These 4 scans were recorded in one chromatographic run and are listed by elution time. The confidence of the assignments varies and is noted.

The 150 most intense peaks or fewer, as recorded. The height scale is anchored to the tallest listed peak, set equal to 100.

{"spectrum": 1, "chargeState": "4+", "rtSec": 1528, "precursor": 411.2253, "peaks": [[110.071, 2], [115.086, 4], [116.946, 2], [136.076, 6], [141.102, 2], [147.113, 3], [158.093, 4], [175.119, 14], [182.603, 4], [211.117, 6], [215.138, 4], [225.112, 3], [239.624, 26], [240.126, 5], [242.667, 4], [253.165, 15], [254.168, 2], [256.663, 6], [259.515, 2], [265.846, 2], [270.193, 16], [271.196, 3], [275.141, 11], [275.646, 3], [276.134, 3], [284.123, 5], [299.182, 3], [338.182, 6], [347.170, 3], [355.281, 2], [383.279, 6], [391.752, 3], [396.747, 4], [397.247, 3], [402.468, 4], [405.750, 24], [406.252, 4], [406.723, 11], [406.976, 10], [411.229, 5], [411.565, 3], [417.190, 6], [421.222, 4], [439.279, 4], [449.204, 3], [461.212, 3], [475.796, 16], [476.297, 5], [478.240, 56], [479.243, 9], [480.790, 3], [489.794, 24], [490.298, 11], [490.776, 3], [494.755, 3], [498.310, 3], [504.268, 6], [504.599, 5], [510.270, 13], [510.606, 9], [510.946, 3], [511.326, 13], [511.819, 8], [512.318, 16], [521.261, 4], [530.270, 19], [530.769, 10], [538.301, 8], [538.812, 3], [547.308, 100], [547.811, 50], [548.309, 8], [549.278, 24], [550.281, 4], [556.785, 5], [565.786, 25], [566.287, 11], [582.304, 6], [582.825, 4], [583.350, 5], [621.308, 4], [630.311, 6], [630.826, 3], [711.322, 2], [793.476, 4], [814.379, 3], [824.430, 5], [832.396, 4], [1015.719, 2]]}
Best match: LRLEAARPADAGT[Dehydrated]YR
Match probability: 90%
Explained intensity: 82%
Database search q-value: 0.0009
Explained peaks: 136.076 -> imm Y | 158.093 -> y1-NH3 | 175.119 -> y1 | 211.117 -> y3++ | 239.624 -> y4++ | 240.126 -> y4++ M+1 | 253.165 -> b2-NH3 | 254.168 -> b2-NH3 M+1 | 256.663 -> b4++ | 270.193 -> b2 | 271.196 -> b2 M+1 | 275.141 -> y5++ | 284.123 -> internal PAD | 299.182 -> internal AAR | 338.182 -> y2 | 355.281 -> a3 | 383.279 -> b3 | 396.747 -> b7-H2O++ | 397.247 -> b7-H2O++ M+1 | 405.750 -> b7++ | 406.252 -> b7++ M+1 | 406.723 -> parent-H2O++++ | 406.976 -> parent-H2O++++ M+1 | 411.229 -> parent++++ | 421.222 -> y3 | 461.212 -> y4-NH3 | 478.240 -> y4 | 479.243 -> y4 M+1 | 480.790 -> b9-H2O++ | 489.794 -> b9++ | 490.298 -> b9++ M+1 | 494.755 -> y9++ | 510.270 -> y14+++ | 510.606 -> y14+++ M+1 | 512.318 -> b4 | 521.261 -> y10-H2O++ | 530.270 -> y10++ | 530.769 -> y10++ M+1 | 538.301 -> b10-H2O++ | 547.308 -> b10++ | 547.811 -> b10++ M+1 | 548.309 -> b10++ M+2 | 549.278 -> y5 | 550.281 -> y5 M+1 | 556.785 -> y11-H2O++ | 565.786 -> y11++ | 566.287 -> y11++ M+1 | 582.825 -> b11++ | 583.350 -> b5 | 621.308 -> y12-H2O++ | 630.311 -> y12++ | 793.476 -> b7-NH3 | 814.379 -> y8-H2O | 832.396 -> y8

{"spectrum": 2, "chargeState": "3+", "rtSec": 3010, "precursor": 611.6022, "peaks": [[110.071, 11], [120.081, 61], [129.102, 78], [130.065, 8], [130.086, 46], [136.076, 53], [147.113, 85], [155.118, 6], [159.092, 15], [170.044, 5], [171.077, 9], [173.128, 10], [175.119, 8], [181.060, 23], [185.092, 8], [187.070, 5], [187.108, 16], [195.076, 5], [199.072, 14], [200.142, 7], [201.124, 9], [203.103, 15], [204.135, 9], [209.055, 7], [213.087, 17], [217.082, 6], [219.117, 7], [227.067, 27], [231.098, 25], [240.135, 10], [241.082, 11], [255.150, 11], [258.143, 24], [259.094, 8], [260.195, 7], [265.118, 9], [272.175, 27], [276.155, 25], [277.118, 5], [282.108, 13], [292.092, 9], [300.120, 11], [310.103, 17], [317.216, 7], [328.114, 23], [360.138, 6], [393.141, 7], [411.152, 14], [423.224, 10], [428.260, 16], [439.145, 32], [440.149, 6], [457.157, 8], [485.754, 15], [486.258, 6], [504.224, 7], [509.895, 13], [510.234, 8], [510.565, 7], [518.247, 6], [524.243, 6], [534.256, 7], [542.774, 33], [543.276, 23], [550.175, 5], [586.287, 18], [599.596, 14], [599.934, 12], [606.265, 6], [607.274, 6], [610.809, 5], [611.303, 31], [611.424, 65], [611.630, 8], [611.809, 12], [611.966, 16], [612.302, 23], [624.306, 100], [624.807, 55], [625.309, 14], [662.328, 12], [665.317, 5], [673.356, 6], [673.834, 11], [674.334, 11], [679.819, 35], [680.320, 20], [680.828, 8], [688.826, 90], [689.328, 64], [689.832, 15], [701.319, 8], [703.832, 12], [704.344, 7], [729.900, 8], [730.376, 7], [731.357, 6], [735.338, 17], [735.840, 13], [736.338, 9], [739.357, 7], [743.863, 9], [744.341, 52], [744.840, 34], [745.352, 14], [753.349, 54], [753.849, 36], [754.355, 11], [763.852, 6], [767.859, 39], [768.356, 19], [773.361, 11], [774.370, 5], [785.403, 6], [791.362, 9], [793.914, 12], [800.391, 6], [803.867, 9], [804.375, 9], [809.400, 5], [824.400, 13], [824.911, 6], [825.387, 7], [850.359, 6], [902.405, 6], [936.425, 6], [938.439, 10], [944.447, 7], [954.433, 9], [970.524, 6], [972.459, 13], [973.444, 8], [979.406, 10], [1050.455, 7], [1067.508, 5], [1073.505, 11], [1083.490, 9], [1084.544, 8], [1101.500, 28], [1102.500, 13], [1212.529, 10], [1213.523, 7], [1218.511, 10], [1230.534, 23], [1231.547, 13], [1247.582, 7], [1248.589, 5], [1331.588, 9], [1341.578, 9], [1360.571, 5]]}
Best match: ED[Dehydrated]TEEYNLRDYFEK
Match probability: 50%
Other possibilities: E[Dehydrated]DTEEYNLRDYFEK [40%]; other [10%]
The fragments leave the site open.
Explained peaks under the best match: 120.081 -> imm F | 129.102 -> y1-H2O | 130.086 -> y1-NH3 | 136.076 -> imm Y | 147.113 -> y1 | 199.072 -> a2 | 203.103 -> internal TE-CO | 209.055 -> b2-H2O | 213.087 -> internal TE-H2O | 227.067 -> b2 | 231.098 -> internal TE | 241.082 -> internal EE-H2O | 258.143 -> y2-H2O | 259.094 -> internal EE | 276.155 -> y2 | 277.118 -> internal FE | 300.120 -> a3 | 310.103 -> b3-H2O | 328.114 -> b3 | 360.138 -> internal TEE | 423.224 -> y3 | 439.145 -> b4-H2O | 440.149 -> b4-H2O M+1 | 457.157 -> b4 | 485.754 -> y7++ | 486.258 -> y7++ M+1 | 534.256 -> y8-NH3++ | 542.774 -> y8++ | 543.276 -> y8++ M+1 | 586.287 -> y4 | 624.306 -> y9++ | 624.807 -> y9++ M+1 | 625.309 -> y9++ M+2 | 679.819 -> y10-H2O++ | 680.320 -> y10-H2O++ M+1 | 680.828 -> y10-H2O++ M+2 | 688.826 -> y10++ | 689.328 -> y10++ M+1 | 689.832 -> y10++ M+2 | 701.319 -> y5 | 744.341 -> y11-H2O++ | 744.840 -> y11-H2O++ M+1 | 753.349 -> y11++ | 753.849 -> y11++ M+1 | 754.355 -> y11++ M+2 | 803.867 -> y12++ | 804.375 -> y12++ M+1 | 1067.508 -> y8-NH3 | 1084.544 -> y8

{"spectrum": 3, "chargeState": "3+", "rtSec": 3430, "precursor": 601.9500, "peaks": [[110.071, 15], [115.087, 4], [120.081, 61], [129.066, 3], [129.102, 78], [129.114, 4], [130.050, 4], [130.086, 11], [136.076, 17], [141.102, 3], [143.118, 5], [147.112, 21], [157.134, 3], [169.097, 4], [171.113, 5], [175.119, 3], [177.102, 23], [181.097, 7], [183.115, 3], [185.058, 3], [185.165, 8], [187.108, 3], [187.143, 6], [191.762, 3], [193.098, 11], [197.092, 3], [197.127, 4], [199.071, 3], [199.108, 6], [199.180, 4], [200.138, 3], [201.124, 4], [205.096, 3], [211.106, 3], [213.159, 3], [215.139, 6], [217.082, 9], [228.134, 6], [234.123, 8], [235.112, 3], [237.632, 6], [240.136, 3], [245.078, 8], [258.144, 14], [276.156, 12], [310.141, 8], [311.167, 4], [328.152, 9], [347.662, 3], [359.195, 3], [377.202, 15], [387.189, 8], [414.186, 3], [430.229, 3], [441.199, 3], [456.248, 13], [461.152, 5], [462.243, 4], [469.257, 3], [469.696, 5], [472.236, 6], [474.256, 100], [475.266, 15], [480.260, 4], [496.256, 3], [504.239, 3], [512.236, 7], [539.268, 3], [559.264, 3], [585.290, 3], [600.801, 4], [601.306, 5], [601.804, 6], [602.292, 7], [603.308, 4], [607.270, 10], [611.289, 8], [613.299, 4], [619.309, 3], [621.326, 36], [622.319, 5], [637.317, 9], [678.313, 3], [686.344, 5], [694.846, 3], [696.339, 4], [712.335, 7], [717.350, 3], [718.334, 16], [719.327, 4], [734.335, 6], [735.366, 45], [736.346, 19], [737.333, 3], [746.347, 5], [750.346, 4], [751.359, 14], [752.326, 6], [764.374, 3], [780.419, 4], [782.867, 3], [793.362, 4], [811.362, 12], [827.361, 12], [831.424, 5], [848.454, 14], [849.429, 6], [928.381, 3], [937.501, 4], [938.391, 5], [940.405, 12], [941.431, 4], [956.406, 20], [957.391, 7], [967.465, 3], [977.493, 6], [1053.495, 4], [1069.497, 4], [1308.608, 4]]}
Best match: not identified

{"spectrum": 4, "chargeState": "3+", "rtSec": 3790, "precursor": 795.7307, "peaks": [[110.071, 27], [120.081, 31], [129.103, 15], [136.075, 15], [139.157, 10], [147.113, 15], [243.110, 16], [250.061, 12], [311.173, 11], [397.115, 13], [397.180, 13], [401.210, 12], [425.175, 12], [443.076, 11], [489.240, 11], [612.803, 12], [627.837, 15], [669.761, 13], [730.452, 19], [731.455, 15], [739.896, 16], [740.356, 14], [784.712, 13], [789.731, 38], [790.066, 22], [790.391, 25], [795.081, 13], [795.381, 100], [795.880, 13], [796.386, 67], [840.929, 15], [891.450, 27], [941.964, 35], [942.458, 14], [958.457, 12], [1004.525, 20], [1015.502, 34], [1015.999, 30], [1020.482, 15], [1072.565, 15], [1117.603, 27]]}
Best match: QNLFTTW[Oxidation]SHHLQQANIQFR
Match probability: 75%
Other possibilities: other [25%]
Explained peaks: 110.071 -> imm H | 120.081 -> imm F | 243.110 -> b2 | 627.837 -> y10++ | 739.896 -> y12++ | 789.731 -> parent-H2O+++ | 790.066 -> parent-H2O+++ M+1 | 840.929 -> y13++ | 891.450 -> y14++ | 941.964 -> y15++ | 942.458 -> y15++ M+1 | 1004.525 -> y8 | 1015.502 -> y16++ | 1015.999 -> y16++ M+1 | 1117.603 -> y9

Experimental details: The study's record names Homo sapiens and Mus musculus. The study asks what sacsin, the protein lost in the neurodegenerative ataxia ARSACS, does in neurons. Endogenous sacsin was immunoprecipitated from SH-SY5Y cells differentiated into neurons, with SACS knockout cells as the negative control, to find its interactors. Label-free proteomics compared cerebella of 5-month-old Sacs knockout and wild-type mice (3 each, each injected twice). For digestion, trypsin was used. Fragmented by HCD.